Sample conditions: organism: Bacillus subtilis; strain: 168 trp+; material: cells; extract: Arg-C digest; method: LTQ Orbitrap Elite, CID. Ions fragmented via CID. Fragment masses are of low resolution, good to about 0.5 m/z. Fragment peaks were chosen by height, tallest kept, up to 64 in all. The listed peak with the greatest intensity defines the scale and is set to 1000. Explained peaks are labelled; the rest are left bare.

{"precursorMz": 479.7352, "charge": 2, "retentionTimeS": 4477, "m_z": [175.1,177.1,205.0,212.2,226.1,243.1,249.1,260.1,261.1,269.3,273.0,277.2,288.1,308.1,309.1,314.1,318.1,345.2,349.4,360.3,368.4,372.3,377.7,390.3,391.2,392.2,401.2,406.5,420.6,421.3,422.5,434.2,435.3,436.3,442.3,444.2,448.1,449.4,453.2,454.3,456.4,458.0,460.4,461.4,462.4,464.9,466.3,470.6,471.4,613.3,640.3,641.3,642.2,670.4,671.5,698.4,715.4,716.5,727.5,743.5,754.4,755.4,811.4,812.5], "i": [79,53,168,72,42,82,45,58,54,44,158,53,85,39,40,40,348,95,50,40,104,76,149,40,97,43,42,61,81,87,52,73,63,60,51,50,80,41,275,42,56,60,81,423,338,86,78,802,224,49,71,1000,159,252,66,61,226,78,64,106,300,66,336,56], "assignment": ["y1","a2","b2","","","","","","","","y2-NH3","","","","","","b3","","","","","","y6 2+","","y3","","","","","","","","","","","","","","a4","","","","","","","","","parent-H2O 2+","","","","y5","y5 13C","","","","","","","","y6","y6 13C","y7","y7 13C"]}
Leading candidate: FGLYSTN[+0.9840]R (0.95)
Mass error: +0.3 ppm | Backbone bonds with an ion: 5 of 7 | Observed mass: 957.456 Da | Residues whose order the peaks leave open: Y4-S5, T6-N7